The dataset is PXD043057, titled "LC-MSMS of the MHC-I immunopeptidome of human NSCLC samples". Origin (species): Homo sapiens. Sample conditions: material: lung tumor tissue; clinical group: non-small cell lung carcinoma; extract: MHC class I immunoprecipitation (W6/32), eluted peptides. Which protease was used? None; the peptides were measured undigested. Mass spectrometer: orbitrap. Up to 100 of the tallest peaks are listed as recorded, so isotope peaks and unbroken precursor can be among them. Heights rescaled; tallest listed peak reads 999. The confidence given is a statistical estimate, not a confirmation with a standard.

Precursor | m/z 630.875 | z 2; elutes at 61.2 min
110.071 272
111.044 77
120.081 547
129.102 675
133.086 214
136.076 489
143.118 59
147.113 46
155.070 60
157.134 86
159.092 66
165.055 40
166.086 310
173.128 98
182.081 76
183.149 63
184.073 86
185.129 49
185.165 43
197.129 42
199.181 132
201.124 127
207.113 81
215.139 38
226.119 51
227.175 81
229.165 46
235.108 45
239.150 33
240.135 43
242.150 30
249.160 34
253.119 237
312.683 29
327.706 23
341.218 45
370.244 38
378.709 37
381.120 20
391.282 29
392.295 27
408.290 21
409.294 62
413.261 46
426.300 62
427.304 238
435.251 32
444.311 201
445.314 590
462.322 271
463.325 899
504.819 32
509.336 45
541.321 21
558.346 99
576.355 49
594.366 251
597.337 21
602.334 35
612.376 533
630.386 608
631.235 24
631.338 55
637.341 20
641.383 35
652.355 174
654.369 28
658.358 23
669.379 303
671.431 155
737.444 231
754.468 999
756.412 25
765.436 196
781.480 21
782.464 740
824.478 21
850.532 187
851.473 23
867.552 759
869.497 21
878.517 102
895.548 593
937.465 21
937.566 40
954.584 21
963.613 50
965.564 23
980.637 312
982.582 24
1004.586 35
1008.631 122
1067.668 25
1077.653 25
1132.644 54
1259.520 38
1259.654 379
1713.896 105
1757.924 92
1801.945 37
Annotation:
  166.086 y1
  253.119 y2
  1004.586 y8
  1132.644 y9
  413.261 b3
  541.321 b4
  669.379 b5
  782.464 b6
  895.548 b7
  1008.631 b8
  504.819 b8++
  235.108 y2-H2O
  239.150 b2-H2O
  240.135 b2-NH3
  652.355 b5-NH3
  765.436 b6-NH3
  878.517 b7-NH3
  1077.653 b9-H2O
  229.165 a2
  641.383 a5
  754.468 a6
  867.552 a7
  980.637 a8
  120.081 imm F
Candidates: {"KQRQQILLSF": "very strong, 99%"}
Modifications: none; Calculated mass: 1259.7350 Da; Bond coverage: 9 of 9; Residues whose order the peaks leave open: none